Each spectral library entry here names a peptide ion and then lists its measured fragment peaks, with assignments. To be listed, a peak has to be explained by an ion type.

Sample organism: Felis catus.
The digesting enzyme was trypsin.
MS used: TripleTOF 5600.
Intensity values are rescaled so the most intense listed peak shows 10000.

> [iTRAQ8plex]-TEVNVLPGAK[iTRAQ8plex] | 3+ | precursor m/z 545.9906
226.120[459] = internal PGA, 305.213[2817] = intact tag, 406.260[1967] = b1+, 451.321[5371] = y1+, 507.305[571] = a2+, 517.294[571] = b2-H2O+
522.359[1022] = y2+, 535.302[4880] = b2+, 562.354[701] = y3-NH3+, 579.378[3115] = y3+, 606.380[541] = a3+, 634.368[4260] = b3+
676.424[5459] = y4+, 720.418[940] = a4+, 730.412[575] = b4-H2O+, 748.413[10000] = b4+, 819.481[945] = a5+, 847.479[3289] = b5+
960.556[701] = b6+
Conf.: 0.90

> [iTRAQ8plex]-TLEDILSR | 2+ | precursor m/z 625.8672
158.091[359] = y1-NH3+, 175.117[1176] = y1+, 245.124[596] = y2-NH3+, 262.149[327] = y2+, 358.158[302] = internal LED, 358.209[267] = y3-NH3+
375.235[432] = y3+, 406.257[581] = b1+, 470.312[149] = y4-H2O+, 471.300[109] = y4-NH3+, 488.320[3381] = y4+, 501.336[203] = b2-H2O+
519.335[263] = b2+, 586.315[122] = y5-NH3+, 603.348[1089] = y5+, 648.385[389] = b3+, 714.375[206] = y6-H2O+, 732.392[1036] = y6+
745.412[135] = b4-H2O+, 763.418[2998] = b4+, 845.466[779] = y7+, 848.505[125] = a5+, 858.498[111] = b5-H2O+, 876.495[615] = b5+
989.577[214] = b6+, 1058.595[117] = b7-H2O+, 1076.616[116] = b7+, 1250.729[10000] = prec+
Conf.: 0.99

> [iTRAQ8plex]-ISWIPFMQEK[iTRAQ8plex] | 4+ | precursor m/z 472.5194
159.095[6159] = imm. W, 305.211[2693] = intact tag, 390.306[1466] = a1+, 418.296[6605] = b1+, 451.314[10000] = y1+, 487.323[3776] = b2-H2O+
504.228[952] = internal PFMQ, 505.326[4299] = b2+, 562.346[1207] = y2-H2O+, 580.359[2870] = y2+, 663.402[1022] = a3+, 673.394[831] = b3-H2O+
690.412[762] = y3-H2O+, 691.403[3149] = b3+, 708.407[1015] = y3+, 804.490[1778] = b4+, 839.464[1531] = y4+
Conf.: 0.99

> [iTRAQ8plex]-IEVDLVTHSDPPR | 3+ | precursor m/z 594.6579
110.074[1819] = imm. H, 175.121[2983] = y1+, 183.113[285] = internal VT-H2O, 201.125[401] = internal VT, 215.103[285] = internal VD, 225.099[328] = internal HS
239.115[661] = internal TH, 255.148[587] = y2-NH3+, 272.175[401] = y2+, 305.212[302] = intact tag, 326.148[247] = internal THS, 351.215[773] = y3-H2O+
352.196[729] = y3-NH3+, 369.226[10000] = y3+, 390.305[384] = a1+, 418.293[2683] = b1+, 441.174[382] = internal THSD, 457.232[389] = internal EVDL
519.343[426] = a2+, 547.336[3013] = b2+, 646.409[937] = b3+, 708.333[283] = y6+, 761.429[5073] = b4+, 809.403[296] = y7+
874.510[1224] = b5+, 973.576[371] = b6+, 1056.604[315] = b7-H2O+, 1413.756[277] = b10+
Conf.: 0.99

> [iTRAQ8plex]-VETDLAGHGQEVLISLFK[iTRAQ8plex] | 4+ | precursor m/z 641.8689
110.069[3977] = imm. H, 323.146[1399] = internal HGQ, 376.283[2256] = a1+, 404.278[10000] = b1+, 451.314[8359] = y1+, 533.323[1620] = b2+
564.295[1879] = b8++, 598.383[7632] = y2+, 618.385[1041] = y8-NH3++, 634.360[932] = b3+, 656.847[2671] = b10++, 711.475[1248] = y3+
719.423[997] = y10++, 721.359[9497] = b11++, 749.408[2356] = b4+, 798.507[1823] = y4+, 862.484[2568] = b5+, 933.524[1672] = b6+
990.534[5112] = b7+, 1184.633[2128] = b9+, 1540.789[4810] = b12+, 1653.881[1139] = b13+
Conf.: 0.99